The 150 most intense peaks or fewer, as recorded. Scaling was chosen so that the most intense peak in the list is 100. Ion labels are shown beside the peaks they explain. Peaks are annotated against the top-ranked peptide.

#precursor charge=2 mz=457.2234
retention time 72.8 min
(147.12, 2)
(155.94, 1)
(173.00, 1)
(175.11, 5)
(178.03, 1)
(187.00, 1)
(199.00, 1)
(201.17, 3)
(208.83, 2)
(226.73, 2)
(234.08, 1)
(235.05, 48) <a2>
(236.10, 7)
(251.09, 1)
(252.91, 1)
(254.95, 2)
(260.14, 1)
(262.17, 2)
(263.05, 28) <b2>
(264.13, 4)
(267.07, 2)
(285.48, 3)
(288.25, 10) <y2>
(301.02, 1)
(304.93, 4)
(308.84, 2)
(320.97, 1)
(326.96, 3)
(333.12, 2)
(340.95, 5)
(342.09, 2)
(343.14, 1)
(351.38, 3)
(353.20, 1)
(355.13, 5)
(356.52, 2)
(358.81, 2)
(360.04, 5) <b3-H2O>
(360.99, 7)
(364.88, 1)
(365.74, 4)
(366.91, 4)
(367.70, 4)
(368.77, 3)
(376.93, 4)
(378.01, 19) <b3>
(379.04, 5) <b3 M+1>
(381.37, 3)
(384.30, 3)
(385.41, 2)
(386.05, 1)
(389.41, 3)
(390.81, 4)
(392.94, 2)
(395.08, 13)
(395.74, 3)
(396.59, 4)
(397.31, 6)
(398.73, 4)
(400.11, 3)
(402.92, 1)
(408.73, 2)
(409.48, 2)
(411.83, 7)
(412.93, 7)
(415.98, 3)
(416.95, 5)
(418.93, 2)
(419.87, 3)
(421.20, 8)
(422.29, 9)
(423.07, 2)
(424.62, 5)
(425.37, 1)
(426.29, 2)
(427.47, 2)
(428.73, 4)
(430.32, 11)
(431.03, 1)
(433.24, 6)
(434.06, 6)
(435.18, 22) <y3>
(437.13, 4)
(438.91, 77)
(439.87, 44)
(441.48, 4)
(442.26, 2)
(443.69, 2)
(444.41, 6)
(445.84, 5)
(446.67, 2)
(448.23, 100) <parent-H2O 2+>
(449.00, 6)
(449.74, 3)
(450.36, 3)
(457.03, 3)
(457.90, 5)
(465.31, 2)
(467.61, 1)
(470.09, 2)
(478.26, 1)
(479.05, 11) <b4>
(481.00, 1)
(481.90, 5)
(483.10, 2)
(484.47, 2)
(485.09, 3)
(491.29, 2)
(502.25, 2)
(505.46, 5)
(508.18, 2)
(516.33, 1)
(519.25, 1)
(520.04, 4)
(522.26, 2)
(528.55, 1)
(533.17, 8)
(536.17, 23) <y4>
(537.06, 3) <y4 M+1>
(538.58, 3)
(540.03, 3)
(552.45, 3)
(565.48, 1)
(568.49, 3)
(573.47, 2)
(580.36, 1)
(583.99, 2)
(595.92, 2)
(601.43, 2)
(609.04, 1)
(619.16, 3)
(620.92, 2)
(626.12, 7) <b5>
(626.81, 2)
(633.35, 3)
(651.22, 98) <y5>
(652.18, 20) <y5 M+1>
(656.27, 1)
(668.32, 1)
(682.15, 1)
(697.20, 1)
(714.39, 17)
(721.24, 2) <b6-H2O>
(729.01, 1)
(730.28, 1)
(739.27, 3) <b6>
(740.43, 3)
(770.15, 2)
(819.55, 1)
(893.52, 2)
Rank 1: DFDTFIR
Reliability: secure
Close rivals: -
Modified residues: none | Molecular formula: C42H60N10O13 | Calculated monoisotopic mass: 912.4341 Da | Bond coverage: 5 of 6 | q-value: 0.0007 | Observed mass: 912.432 Da | Residues whose order the peaks leave open: D1-F2

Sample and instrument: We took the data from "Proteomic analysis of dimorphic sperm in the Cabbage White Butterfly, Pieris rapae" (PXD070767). The material is from Pieris rapae rapae. Conditions of this sample: health: wild-caught adult male. Protease for the digest: trypsin. Instrument: Orbitrap Fusion Lumos, CID. The fragment scans are low resolution (about ±0.5 m/z).